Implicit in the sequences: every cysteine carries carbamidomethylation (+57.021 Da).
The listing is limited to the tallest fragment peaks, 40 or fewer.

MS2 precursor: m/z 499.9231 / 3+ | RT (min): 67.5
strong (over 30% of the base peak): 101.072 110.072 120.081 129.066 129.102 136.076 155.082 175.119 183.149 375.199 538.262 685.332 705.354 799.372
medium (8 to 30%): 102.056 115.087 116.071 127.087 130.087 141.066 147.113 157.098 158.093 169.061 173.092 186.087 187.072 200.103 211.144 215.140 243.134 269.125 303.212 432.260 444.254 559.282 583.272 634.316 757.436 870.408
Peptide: PIDEAGPIASDEKR
Certainty: confident, 99%
Chemical formula: C63H104N18O24
Calculated mass: 1496.7471 Da
Share of listed intensity explained: 29%
Backbone bonds with an ion: 7 of 13
Protein match: ATP synthase subunit beta (atpD, Q7WEM9)
Location: 100-113
Organism: Bordetella bronchiseptica
Peak labels:
102.056: E immonium
158.093: y1-NH3
175.119: y1
183.149: a2
211.144: b2
303.212: y2
432.260: y3
583.272: b6
634.316: y5
705.354: y6

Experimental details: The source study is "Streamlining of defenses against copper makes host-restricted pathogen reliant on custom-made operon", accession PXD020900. Organism(s): Bordetella bronchiseptica. Conditions of this sample: material: cells; medium: Stainer-Scholte medium. The digesting enzyme was trypsin. The instrument in this experiment was Q Exactive.